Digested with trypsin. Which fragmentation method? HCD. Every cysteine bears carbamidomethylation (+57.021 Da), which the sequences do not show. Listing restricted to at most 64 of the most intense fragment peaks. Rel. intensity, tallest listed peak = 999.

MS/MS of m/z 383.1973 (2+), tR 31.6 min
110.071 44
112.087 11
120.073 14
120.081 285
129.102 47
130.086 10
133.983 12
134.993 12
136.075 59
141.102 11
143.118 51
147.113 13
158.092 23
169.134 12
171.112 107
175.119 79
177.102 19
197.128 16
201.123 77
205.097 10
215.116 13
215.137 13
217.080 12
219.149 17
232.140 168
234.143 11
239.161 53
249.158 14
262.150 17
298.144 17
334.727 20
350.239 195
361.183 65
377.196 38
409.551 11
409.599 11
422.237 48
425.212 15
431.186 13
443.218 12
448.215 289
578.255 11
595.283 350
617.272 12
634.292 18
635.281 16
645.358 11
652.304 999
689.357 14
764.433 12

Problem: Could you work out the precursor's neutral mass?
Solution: From (m/z − 1.00728) × 2 we get 764.380 Da.

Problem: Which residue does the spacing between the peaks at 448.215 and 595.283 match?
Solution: For a gap of 147.068, the match is phenylalanine (F), with residue mass 147.068.

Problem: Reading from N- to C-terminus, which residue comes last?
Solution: R (arginine).

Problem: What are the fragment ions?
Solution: 112.09 imm R-NH3; 120.08 imm F; 143.12 a2; 158.09 y1-NH3; 171.11 b2; 175.12 y1; 177.10 int. GF-CO; 205.10 int. GF; 215.12 y2-NH3; 217.08 int. SE; 232.14 y2; 298.14 y5++; 361.18 y3; 431.19 y4-NH3; 448.22 y4; 578.26 y5-NH3; 595.28 y5; 634.29 y6-H2O; 635.28 y6-NH3; 652.30 y6

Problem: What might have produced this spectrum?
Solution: IGFSEGR
Confidence: 0.99
Other contenders: nothing close

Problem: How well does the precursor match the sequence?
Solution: -2.2 ppm, based on a calculated m/z of 383.1981.